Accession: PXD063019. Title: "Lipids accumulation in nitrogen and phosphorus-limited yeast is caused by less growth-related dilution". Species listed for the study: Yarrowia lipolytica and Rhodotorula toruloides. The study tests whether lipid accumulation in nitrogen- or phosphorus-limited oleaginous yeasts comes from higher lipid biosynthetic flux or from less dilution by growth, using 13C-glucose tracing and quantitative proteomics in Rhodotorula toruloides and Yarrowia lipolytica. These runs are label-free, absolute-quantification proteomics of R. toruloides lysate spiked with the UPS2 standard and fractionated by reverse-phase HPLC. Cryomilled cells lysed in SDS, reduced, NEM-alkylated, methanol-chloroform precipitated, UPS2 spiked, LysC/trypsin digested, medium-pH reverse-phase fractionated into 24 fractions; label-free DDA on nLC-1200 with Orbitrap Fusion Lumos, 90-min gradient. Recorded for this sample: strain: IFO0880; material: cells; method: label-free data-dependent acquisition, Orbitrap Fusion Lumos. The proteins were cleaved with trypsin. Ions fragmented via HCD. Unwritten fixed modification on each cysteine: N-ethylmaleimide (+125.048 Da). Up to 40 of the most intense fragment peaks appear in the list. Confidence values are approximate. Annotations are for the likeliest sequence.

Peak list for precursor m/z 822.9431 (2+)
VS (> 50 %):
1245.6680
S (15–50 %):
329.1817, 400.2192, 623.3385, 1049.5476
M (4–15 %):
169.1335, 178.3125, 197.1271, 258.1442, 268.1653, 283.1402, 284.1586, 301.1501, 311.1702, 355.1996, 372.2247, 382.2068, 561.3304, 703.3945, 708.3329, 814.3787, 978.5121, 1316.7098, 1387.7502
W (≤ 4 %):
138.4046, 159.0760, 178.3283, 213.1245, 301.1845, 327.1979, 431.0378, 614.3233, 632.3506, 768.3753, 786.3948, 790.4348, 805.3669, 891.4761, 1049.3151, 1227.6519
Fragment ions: 561.3304: y5, 632.3506: y6 +A, 703.3945: y7 +A, 790.4348: y8 +S, 891.4761: y9 +T, 978.5121: y10 +S, 1049.5476: y11 +A, 1245.6680: y13 +PV, 623.3385: y13 2+, 1316.7098: y14 +A, 1387.7502: y15 +A, 159.0760: b2 +SA, 258.1442: b3 +V, 329.1817: b4 +A, 400.2192: b5 +A, 1227.6519: y13-H2O, 614.3233: y13-H2O 2+, 311.1702: b4-H2O, 382.2068: b5-H2O, 301.1845: a4, 372.2247: a5, 169.1335: int. PV-CO, 197.1271: int. PV, 268.1653: int. APV, 355.1996: int. PVAS
Best candidate: SAVAAPVASTSAATIEAK - secure, 99%
PTMs: none
Elemental formula: C70H121N19O26
Theoretical neutral mass: 1643.8730 Da
Mass error: -0.8 ppm
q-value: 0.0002
Stretches of unproven order: S1-A2, P6-V7, T14-K18